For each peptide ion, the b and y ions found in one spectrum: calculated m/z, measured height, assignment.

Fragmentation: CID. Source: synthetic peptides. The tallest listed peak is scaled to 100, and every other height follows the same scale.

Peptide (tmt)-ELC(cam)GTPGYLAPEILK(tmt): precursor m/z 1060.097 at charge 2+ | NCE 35
359.213 12 b(1)+
376.276 17 y(1)+
472.297 13 b(2)+
489.360 14 y(2)+
602.444 15 y(3)+
632.328 14 b(3)+
665.403 1 y(10)++
689.349 16 b(4)+
731.486 2 y(4)+
744.437 2 y(12)++
790.397 74 b(5)+
828.539 89 y(5)+
887.449 1 b(6)+
899.576 37 y(6)+
944.471 8 b(7)+
1012.660 22 y(7)+
1107.534 23 b(8)+
1175.724 6 y(8)+
1220.618 33 b(9)+
1232.745 7 y(9)+
1291.655 54 b(10)+
1329.798 100 y(10)+
1430.846 6 y(11)+
1487.867 11 y(12)+
1517.751 9 b(12)+
1630.835 9 b(13)+
1647.898 8 y(13)+
1743.919 9 b(14)+
1760.982 5 y(14)+

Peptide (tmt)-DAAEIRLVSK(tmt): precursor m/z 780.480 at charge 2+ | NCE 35
345.197 4 b(1)+
376.276 4 y(1)+
416.234 2 b(2)+
463.308 6 y(2)+
472.826 16 y(6)++
487.271 3 b(3)+
562.376 3 y(3)+
572.866 1 y(8)++
608.385 100 y(9)++
616.314 11 b(4)+
675.460 7 y(4)+
729.398 3 b(5)+
831.561 2 y(5)+
885.499 3 b(6)+
944.645 13 y(6)+
1073.688 1 y(7)+
1097.652 2 b(8)+
1144.725 2 y(8)+
1184.684 2 b(9)+
1215.762 5 y(9)+

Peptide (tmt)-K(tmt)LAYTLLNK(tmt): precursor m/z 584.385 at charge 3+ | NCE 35
294.218 10 b(1)++
350.760 17 b(2)++
376.276 13 y(1)+
386.278 46 b(3)++
467.810 46 b(4)++
490.319 52 y(2)+
518.334 100 b(5)++
574.876 19 b(6)++
587.428 3 b(1)+
603.403 46 y(3)+
631.418 34 b(7)++
688.439 23 b(8)++
700.512 2 b(2)+
716.487 20 y(4)+
771.549 4 b(3)+
817.534 17 y(5)+
934.613 4 b(4)+
980.598 11 y(6)+
1035.660 4 b(5)+
1051.635 3 y(7)+
1148.744 2 b(6)+
1164.719 2 y(8)+
1261.828 1 b(7)+

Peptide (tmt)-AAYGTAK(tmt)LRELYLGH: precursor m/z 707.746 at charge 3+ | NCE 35
213.098 2 y(2)+
301.207 2 b(1)+
561.340 5 b(7)++
679.411 2 y(9)++
693.377 15 b(5)+
695.932 8 b(9)++
760.453 8 b(10)++
793.964 2 y(12)++
816.995 10 b(11)++
875.496 2 y(13)++
898.527 25 b(12)++
911.015 8 y(14)++
955.069 30 b(13)++
983.580 100 b(14)++

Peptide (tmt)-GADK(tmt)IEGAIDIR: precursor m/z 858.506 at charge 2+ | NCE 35
287.192 1 b(1)+
288.203 39 y(2)+
403.230 1 y(3)+
473.256 15 b(3)+
587.351 1 y(5)+
600.853 2 b(8)++
622.382 23 y(9)++
644.373 14 y(6)+
657.395 2 b(9)++
679.896 2 y(10)++
714.909 14 b(10)++
771.451 5 b(11)++
773.415 6 y(7)+
830.514 16 b(4)+
886.499 2 y(8)+
943.598 3 b(5)+
1072.640 17 b(6)+
1129.662 2 b(7)+
1200.699 2 b(8)+
1243.757 14 y(9)+
1313.783 3 b(9)+
1358.784 2 y(10)+
1428.810 100 b(10)+
1429.821 30 y(11)+
1541.894 5 b(11)+

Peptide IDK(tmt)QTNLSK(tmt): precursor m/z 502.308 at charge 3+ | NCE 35
229.118 3 b(2)+
293.692 3 b(3)++
345.721 1 y(4)++
357.721 7 b(4)++
376.276 33 y(1)+
396.245 6 y(5)++
408.245 14 b(5)++
460.274 5 y(6)++
463.308 100 y(2)+
465.266 37 b(6)++
521.808 17 b(7)++
565.324 8 b(8)++
576.392 33 y(3)+
586.376 9 b(3)+
638.903 4 y(7)++
690.435 32 y(4)+
696.417 2 y(8)++
714.435 10 b(4)+
791.482 5 y(5)+
815.482 4 b(5)+
929.525 2 b(6)+

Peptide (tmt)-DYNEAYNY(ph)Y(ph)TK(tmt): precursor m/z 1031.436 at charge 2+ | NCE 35
345.197 36 b(1)+
376.276 34 y(1)+
477.323 16 y(2)+
508.260 25 b(2)+
622.303 52 b(3)+
656.267 1 y(7)++
720.353 15 y(3)+
751.346 100 b(4)+
777.809 1 y(9)++
822.383 91 b(5)+
859.341 3 y(10)++
963.383 26 y(4)+
985.446 65 b(6)+
1077.426 37 y(5)+
1099.489 28 b(7)+
1240.489 74 y(6)+
1311.526 76 y(7)+
1342.519 25 b(8)+
1440.569 4 y(8)+
1554.612 18 y(9)+
1585.549 7 b(9)+
1686.596 6 b(10)+
1717.675 37 y(10)+

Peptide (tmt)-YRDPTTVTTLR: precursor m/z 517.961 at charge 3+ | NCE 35
175.119 5 y(1)+
275.171 8 b(2)++
288.203 3 y(2)+
332.684 100 b(3)++
381.211 2 b(4)++
389.251 2 y(3)+
393.234 2 b(1)+
431.735 6 b(5)++
482.258 3 b(6)++
490.298 9 y(4)+
582.317 3 b(8)++
589.367 5 y(5)+
632.840 8 b(9)++
664.362 2 b(3)+
689.382 14 b(10)++
690.414 8 y(6)+
888.515 32 y(8)+

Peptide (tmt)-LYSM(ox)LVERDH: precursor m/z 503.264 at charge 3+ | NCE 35
156.077 7 y(1)+
214.106 6 y(3)++
271.104 2 y(2)+
278.627 3 y(4)++
328.162 21 y(5)++
343.254 7 b(1)+
384.704 19 y(6)++
427.205 23 y(3)+
458.221 7 y(7)++
506.318 8 b(2)+
556.247 100 y(4)+
593.350 15 b(3)+
619.344 11 b(8)++
655.316 61 y(5)+
676.858 61 b(9)++
740.385 58 b(4)+
768.400 21 y(6)+
853.469 29 b(5)+
952.538 2 b(6)+
1081.580 2 b(7)+

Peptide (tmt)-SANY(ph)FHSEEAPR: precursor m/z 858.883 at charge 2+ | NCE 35
272.172 39 y(2)+
317.202 20 b(1)+
343.209 76 y(3)+
388.239 24 b(2)+
472.251 74 y(4)+
502.282 26 b(3)+
515.223 15 b(6)++
558.739 2 b(7)++
601.294 36 y(5)+
608.245 3 y(9)++
665.267 23 y(10)++
687.782 7 b(9)++
688.326 100 y(6)+
700.785 9 y(11)++
723.300 50 b(10)++
745.312 41 b(4)+
825.385 48 y(7)+
892.380 91 b(5)+
972.453 37 y(8)+
1029.439 77 b(6)+
1116.471 6 b(7)+
1215.483 13 y(9)+
1245.514 31 b(8)+
1329.526 31 y(10)+
1374.557 69 b(9)+
1400.563 21 y(11)+
1445.594 65 b(10)+
1542.646 11 b(11)+

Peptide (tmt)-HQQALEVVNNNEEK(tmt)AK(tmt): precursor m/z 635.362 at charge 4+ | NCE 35
248.147 2 b(2)++
312.177 17 b(3)++
347.695 51 b(4)++
367.229 7 b(1)+
376.276 9 y(1)+
402.789 10 y(3)++
404.237 31 b(5)++
447.313 11 y(2)+
467.310 19 y(4)++
468.759 100 b(6)++
495.288 5 b(2)+
501.956 12 y(9)+++
518.293 100 b(7)++
531.832 16 y(5)++
534.979 10 y(10)+++
567.827 52 b(8)++
577.993 6 y(11)+++
588.853 22 y(6)++
615.688 6 y(12)+++
623.346 4 b(3)+
624.849 12 b(9)++
645.875 39 y(7)++
681.870 18 b(10)++
694.383 38 b(4)+
698.044 18 b(14)+++
702.896 88 y(8)++
721.723 8 b(15)+++
724.739 3 y(15)+++
738.891 5 b(11)++
752.430 88 y(9)++
801.964 43 y(10)++
803.413 13 b(12)++
804.571 1 y(3)+
807.467 8 b(5)+
866.486 46 y(11)++
867.934 10 b(13)++
923.028 14 y(12)++
936.510 8 b(6)+
958.546 3 y(13)++
1035.578 6 b(7)+
1134.647 3 b(8)+